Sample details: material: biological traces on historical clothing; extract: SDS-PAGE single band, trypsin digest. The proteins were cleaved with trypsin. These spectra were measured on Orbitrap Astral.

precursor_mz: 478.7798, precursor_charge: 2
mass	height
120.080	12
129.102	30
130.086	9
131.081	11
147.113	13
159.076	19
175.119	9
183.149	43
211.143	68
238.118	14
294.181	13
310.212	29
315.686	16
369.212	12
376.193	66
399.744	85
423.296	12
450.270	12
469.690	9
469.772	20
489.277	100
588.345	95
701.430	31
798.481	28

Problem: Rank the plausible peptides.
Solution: GTPLVLGSGR (99%)

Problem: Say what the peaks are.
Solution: {"131.081": "a2", "159.076": "b2", "175.119": "y1", "183.149": "int PL-CO", "211.143": "int PL", "238.118": "b3-H2O", "310.212": "int PLV", "369.212": "b4", "376.193": "y4", "399.744": "y8++", "423.296": "int PLVL", "450.270": "y9++", "469.772": "precursor-H2O++", "489.277": "y5", "588.345": "y6", "701.430": "y7", "798.481": "y8"}

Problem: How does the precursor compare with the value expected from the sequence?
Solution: Error in ppm: 0.0 (calculated m/z 478.7798).